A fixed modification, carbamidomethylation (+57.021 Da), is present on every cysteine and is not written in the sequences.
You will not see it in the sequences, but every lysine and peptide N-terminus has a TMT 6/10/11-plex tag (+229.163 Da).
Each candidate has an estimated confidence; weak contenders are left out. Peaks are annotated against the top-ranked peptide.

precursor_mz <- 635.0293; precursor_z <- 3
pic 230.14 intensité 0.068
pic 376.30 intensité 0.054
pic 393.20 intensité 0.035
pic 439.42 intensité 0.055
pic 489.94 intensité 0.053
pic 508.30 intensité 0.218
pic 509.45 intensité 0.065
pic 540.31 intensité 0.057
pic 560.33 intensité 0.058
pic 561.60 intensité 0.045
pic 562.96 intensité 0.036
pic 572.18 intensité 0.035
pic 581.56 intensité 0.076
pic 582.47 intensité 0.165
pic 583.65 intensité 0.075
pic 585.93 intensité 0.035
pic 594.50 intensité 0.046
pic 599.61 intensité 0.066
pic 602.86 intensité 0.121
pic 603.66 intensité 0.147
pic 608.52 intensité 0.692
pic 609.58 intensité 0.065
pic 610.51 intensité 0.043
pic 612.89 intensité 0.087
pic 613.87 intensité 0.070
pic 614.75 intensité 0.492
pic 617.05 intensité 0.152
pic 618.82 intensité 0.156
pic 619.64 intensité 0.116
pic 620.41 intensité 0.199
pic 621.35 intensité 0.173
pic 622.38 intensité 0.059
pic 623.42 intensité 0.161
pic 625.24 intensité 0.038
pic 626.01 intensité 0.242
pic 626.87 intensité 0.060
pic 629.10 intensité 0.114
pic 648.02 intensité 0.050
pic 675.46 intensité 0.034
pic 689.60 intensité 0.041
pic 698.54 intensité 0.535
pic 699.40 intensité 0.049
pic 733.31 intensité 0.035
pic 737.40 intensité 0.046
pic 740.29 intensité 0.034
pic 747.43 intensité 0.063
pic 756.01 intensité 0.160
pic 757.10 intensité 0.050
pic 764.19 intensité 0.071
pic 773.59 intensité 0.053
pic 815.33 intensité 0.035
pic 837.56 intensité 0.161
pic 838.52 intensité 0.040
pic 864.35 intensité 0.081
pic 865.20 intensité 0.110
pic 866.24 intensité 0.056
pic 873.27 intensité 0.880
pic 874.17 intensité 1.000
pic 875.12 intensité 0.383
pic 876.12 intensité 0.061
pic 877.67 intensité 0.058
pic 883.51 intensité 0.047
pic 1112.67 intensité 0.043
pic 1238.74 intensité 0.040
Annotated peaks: y1 +K (376.30), y4 +GSK (877.67), y4^2 (439.42), y6^2 +TT (540.31), y9^2 +GAS (648.02), y10^2 +T (698.54), b1 +Y (393.20), b2 +D (508.30), b5 +TGA (737.40), b10^2 (585.93), prec-H2O^3 (629.10), b2 iso1 (509.45)
Best candidate: YDTGASTTGSKK (almost certain, 99%)
Precursor mass error: -0.3 ppm
Intensity explained: 15%
Bonds covered: 8 of 11
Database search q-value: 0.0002
Source protein: Nuclear receptor corepressor 2 (NCOR2, Q9Y618)
Organism: Homo sapiens
Precursor neutral mass: 1902.066 Da

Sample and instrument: The sample comes from Homo sapiens. Enzyme used for proteolysis: trypsin. The measurements used Orbitrap Fusion as the mass spectrometer and CID for fragmentation. Fragments were measured at unit resolution, so match them within 0.5 m/z.